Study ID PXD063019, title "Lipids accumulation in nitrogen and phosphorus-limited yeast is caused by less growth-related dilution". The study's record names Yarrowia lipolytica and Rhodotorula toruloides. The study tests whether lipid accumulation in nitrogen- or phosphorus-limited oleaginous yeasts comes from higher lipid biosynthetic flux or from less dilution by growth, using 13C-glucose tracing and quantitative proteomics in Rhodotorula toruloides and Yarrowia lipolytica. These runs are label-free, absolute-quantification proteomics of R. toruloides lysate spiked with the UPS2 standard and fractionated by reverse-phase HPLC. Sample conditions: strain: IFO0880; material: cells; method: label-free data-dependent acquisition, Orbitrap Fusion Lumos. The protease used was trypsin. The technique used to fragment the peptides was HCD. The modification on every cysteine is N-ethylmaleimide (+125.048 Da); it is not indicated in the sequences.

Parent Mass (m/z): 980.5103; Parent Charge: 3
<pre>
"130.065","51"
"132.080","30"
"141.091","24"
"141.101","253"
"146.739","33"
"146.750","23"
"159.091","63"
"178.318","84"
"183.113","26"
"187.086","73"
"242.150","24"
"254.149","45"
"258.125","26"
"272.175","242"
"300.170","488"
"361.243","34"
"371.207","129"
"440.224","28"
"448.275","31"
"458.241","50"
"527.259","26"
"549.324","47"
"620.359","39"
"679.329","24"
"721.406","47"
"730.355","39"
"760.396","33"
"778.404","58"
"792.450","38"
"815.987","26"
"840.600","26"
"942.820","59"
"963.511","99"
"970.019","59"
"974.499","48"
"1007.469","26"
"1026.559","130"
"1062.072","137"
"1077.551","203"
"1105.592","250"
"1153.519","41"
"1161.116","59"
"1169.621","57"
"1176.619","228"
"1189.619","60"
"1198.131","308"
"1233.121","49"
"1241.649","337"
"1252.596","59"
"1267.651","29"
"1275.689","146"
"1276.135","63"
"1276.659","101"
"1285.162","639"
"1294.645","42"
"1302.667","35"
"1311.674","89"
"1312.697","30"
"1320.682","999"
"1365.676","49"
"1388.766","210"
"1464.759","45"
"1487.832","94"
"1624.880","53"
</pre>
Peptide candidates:
  LWASSGQSALENAHVLVVNGNATATSTLK - secure, 99%
Modifications: none
Molecular formula: C127H207N37O43
Monoisotopic mass: 2938.5148 Da
Precursor neutral mass: 2938.509 Da
Stretches of unproven order: E11-A13, G20-N21, T27-K29
Fragment ions:
| m/z | ion |
|---|---|
| 361.24 | y3+ |
| 448.28 | y4+ |
| 549.32 | y5+ |
| 620.36 | y6+ |
| 721.41 | y7+ |
| 792.45 | y8+ |
| 963.51 | y10+ |
| 1077.55 | y11+ |
| 1176.62 | y12+ |
| 1275.69 | y13+ |
| 1388.77 | y14+ |
| 1487.83 | y15+ |
| 1624.88 | y16+ |
| 970.02 | y19++ |
| 1026.56 | y20++ |
| 1062.07 | y21++ |
| 1105.59 | y22++ |
| 1169.62 | y23++ |
| 1198.13 | y24++ |
| 1241.65 | y25++ |
| 1285.16 | y26++ |
| 1320.68 | y27++ |
| 942.82 | y28+++ |
| 300.17 | b2+ |
| 371.21 | b3+ |
| 458.24 | b4+ |
| 730.36 | b7+ |
| 1161.12 | y23-NH3++ |
| 1189.62 | y24-NH3++ |
| 1233.12 | y25-NH3++ |
| 1276.66 | y26-NH3++ |
| 1311.67 | y27-H2O++ |
| 440.22 | b4-H2O+ |
| 527.26 | b5-H2O+ |
| 272.18 | a2+ |
| 974.50 | precursor-H2O+++ |
| 258.13 | internal WA |
| 159.09 | imm(W) |